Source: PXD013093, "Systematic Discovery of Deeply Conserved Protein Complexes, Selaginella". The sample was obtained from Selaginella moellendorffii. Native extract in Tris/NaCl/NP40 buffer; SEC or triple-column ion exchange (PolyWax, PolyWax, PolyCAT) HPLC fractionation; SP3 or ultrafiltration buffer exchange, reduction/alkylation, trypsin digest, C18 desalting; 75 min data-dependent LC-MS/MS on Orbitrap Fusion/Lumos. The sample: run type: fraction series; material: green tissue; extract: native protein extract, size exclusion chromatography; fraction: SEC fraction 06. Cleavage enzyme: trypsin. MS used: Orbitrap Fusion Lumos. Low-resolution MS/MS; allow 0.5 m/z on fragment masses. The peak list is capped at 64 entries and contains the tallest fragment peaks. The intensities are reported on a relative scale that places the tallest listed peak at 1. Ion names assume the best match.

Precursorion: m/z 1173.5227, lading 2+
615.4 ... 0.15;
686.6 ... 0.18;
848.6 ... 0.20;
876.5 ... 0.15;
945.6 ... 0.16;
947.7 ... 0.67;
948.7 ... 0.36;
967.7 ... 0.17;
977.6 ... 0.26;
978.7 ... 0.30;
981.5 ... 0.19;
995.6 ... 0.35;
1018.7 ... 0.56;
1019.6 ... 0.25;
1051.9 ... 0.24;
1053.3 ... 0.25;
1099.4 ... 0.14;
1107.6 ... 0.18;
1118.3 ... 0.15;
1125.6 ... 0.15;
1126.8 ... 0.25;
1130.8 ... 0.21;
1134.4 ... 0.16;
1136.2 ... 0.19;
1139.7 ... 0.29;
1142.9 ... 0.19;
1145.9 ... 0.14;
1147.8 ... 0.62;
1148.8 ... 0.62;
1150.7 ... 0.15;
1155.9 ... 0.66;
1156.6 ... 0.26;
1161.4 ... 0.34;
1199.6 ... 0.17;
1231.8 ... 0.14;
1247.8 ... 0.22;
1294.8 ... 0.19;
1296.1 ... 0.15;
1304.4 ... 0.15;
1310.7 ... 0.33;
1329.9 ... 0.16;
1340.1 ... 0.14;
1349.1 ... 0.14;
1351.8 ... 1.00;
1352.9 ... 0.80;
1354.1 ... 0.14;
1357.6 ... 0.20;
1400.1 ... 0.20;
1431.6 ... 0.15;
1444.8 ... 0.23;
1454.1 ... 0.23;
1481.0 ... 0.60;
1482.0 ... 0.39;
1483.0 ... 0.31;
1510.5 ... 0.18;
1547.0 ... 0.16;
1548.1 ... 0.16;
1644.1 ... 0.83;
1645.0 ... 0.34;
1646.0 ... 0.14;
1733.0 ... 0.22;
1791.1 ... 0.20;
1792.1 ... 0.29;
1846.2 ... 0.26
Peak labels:
- y5, 615.4
- y6, 686.6
- y8, 947.7
- y9, 1018.7
- y10, 1147.8
- y11, 1294.8
- y12, 1351.8
- y13, 1481.0
- y14, 1644.1
- y15, 1791.1
- b8, 995.6
- b10, 1199.6
- b13, 1547.0
- y10-NH3, 1130.8
- b7-H2O, 848.6
- b8-H2O, 977.6
- b11-H2O, 1310.7
- a8, 967.7
- y8 13C, 948.7
- y9 13C, 1019.6
- y12 13C, 1352.9
- y13 13C, 1482.0
- b13 13C, 1548.1
- y14 13C, 1645.0
Top candidate: TGFSYFYEGFEAFNALDDPR
Probability correct: 99%
Competing matches: none
Modified residues: none
Chemical formula: C110H144N24O34
Precursor error: +1.4 ppm
Matched intensity: 51%
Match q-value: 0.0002
Residues whose order the peaks leave open: T1-Y5, L16-R20